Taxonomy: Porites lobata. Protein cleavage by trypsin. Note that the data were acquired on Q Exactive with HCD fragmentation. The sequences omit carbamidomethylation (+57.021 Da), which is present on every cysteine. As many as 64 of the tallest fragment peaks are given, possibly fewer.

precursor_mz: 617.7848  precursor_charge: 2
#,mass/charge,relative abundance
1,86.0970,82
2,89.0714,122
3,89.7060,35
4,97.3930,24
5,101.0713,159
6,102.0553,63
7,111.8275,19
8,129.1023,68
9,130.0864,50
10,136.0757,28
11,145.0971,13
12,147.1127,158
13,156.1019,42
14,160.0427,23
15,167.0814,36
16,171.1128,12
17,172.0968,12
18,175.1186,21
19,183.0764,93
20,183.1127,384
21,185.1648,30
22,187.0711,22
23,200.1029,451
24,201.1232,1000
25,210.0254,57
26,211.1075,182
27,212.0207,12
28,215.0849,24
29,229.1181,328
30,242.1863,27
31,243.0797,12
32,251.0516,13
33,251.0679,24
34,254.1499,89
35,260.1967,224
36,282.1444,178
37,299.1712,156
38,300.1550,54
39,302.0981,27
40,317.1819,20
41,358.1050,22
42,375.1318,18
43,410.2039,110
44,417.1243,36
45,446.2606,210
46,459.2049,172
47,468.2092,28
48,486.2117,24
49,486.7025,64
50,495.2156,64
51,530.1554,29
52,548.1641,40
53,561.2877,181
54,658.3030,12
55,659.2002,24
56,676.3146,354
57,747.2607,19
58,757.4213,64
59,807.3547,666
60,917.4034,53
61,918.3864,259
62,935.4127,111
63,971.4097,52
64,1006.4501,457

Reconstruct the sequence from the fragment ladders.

Precursor at m/z 617.7848 and 2+, hence neutral mass 1233.555 Da.

y ladder as read from the C-terminus, with water plus a proton (19.018) as the base:
y1 147.1127: +128.0949 = K
y2 260.1967: +113.0840 = L/I
y 446.2606: +186.0639 = a gap that could be W, or A + D, or E + G
y 561.2877: +115.0271 = D
y 676.3146: +115.0269 = D
y 807.3547: +131.0401 = M
y 935.4127: +128.0580 = Q
y 1006.4501: +71.0374 = A
Delta (MH+ - last y): 228.11 = a gap that could be D + L/I, or E + V, or M + P

Starting from a proton (1.007), the b series reads from the N-terminus:
b2 229.1181: +228.1108 = a gap that could be D + L/I, or E + V, or M + P
b3 300.1550: +71.0369 = A

These steps get as far as {228.1108}AQMDD{186.0639}LK, leaving the gaps open. L is written for L/I.

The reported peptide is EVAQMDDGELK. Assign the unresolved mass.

- EV: calculated 228.111, observed 228.1108
- GE: calculated 186.064, observed 186.0639
The whole peptide comes to 1233.555 Da, against 1233.555 measured.

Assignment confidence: 99%
Assigned peaks:
a2	201.1232
y7	807.3547
y9	1006.4501
internal-AQ	200.1029
y6	676.3146
b2	229.1181
y8-17	918.3864
y2	260.1967
y4	446.2606
b2-18	211.1075
y5	561.2877
b3-18	282.1444
y8-18^2	459.2049
immonium Q	101.0713
y1	147.1127
internal-VAQ	299.1712
y8	935.4127
b4-18	410.2039
immonium L/I	86.0970
y1-18	129.1023
y9-17^2	495.2156
a1	102.0553
b3	300.1550
y8-18	917.4034
y1-17	130.0864
internal-DDGE	417.1243
y8^2	468.2092
internal-DGE	302.0981
y2-18	242.1863
internal-GE	187.0711
internal-QMD	375.1318
y6-18	658.3030
internal-VA	171.1128